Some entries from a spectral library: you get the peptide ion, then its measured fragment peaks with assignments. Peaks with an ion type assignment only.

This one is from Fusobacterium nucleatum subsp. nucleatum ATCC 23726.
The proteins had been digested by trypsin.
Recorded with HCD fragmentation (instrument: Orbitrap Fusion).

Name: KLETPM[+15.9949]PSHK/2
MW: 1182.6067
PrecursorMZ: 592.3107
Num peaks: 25
110.071 11 imm. H
129.102 100 y1-18
130.086 10 y1-17
147.113 15 y1
214.192 6 a2
224.176 14 b2-18
225.159 7 b2-17
242.186 8 b2
266.162 8 y2-18
284.172 13 y2
353.218 8 b3-18
371.229 7 b3
450.246 12 y4-18
468.257 42 y4
560.312 22 precursor-64^2
648.347 31 y6-64
712.346 29 y6
749.396 18 y7-64
813.393 8 y7
878.438 22 y8-64
924.427 9 y8-18
942.435 23 y8
973.512 5 b9-64
991.522 25 y9-64
1055.520 12 y9
Confidence: near certain

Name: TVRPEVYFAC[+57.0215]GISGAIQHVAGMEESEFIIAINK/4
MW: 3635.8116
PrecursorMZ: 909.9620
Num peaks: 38
185.129 12 int AI
218.060 12 int C[+57.0215]G
227.103 13 int PE
244.129 12 y2-17
258.145 11 int GIS
261.156 70 y2
311.140 11 int YF
331.144 12 int C[+57.0215]GI
357.225 14 b3
364.151 12 int SEF
365.193 12 int QHV
374.241 36 y3
445.278 62 y4
496.764 34 b8^2
532.283 23 b9^2
558.362 55 y5
583.320 22 b5
640.809 13 b11^2
671.445 19 y6
682.389 56 b6
817.455 16 a7
818.515 23 y7
845.453 100 b7
964.523 21 a8
992.520 65 b8
1034.589 13 y9
1035.569 43 a9
1043.525 12 b19^2
1063.557 76 b9
1079.054 12 b20^2
1079.552 21 b20^2 isotope
1122.573 22 y21^2
1223.593 21 b10
1237.593 19 b23^2
1252.614 16 a11
1280.610 81 b11
1410.164 11 b26^2
1551.772 20 y14
Confidence: near certain